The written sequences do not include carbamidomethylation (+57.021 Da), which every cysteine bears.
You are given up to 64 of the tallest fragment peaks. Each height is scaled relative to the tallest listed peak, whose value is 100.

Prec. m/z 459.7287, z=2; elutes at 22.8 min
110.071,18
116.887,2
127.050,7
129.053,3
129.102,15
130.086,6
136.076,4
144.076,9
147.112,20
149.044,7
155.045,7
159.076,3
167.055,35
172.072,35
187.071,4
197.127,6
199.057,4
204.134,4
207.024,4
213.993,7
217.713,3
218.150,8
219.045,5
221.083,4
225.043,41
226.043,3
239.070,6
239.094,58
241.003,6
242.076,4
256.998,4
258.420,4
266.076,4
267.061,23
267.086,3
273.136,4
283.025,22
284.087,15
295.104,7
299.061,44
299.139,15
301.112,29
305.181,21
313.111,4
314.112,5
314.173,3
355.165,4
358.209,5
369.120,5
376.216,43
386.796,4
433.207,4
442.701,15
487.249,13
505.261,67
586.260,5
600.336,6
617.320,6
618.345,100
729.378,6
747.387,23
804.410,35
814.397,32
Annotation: y1-H2O = 129.10, y1-NH3 = 130.09, a2 = 144.08, y1 = 147.11, b2-NH3 = 155.05, internal AS = 159.08, b2 = 172.07, internal GE = 187.07, y2 = 218.15, b3-NH3 = 284.09, b3 = 301.11, y3 = 305.18, internal LEA = 314.17, y4-H2O = 358.21, y4 = 376.22, y5-H2O = 487.25, y5 = 505.26, y6-H2O = 600.34, y6 = 618.35, y7-H2O = 729.38, y7 = 747.39, y8 = 804.41
Assignment: NGELEASAK
Match confidence: 99%
Precursor error: -2.8 ppm
Matched intensity: 51%
Bond coverage: 8 of 8
Protein match: Bcl-2-like protein 15 (BCL2L15, Q5TBC7)
Position in protein: 65-73
Organism: Homo sapiens
Precursor neutral mass: 917.443 Da
Order taken from the database: none

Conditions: Species of origin: Homo sapiens. Fragmentation method: HCD.